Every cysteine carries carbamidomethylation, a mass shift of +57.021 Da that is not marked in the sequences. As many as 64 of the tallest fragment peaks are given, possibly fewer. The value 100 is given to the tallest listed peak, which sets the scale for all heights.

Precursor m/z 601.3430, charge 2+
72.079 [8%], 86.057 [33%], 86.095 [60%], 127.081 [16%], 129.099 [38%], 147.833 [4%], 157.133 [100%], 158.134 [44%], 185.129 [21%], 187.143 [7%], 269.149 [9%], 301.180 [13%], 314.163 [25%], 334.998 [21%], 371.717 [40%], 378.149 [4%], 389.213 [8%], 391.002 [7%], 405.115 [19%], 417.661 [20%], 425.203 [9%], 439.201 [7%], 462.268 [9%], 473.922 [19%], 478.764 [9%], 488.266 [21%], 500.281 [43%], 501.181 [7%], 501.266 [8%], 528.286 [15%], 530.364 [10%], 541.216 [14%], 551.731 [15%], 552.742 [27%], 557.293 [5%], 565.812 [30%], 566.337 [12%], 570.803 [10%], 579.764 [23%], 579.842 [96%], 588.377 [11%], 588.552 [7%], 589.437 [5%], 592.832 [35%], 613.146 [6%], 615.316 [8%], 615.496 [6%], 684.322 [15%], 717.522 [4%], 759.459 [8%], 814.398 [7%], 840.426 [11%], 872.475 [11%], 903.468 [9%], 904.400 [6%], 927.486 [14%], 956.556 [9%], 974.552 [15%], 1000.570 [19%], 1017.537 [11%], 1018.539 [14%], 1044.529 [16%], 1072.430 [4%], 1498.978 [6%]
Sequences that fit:
1. (carb)-AIEEKAELKK | 0.30
Precursor neutral mass: 1200.671 Da
Interpreted peaks: 588.377: y(5) | 974.552: y(8) | 814.398: b(7) | 927.486: b(8) | 528.286: b(9)(2+) | 956.556: y(8)-18 | 592.832: p-17(2+) | 86.095: imm L/I

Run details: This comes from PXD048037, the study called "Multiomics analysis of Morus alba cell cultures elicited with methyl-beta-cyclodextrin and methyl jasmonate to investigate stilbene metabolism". Species: Morus alba. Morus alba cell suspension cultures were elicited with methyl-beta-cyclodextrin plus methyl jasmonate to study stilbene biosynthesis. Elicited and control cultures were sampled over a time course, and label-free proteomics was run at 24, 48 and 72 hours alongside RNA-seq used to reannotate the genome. Sample conditions: material: suspension culture cells; extract: total protein, phenol extraction, tryptic digest. The proteins had been digested by trypsin. Run on 6550 iFunnel Q-TOF LC/MS, fragmented with CID.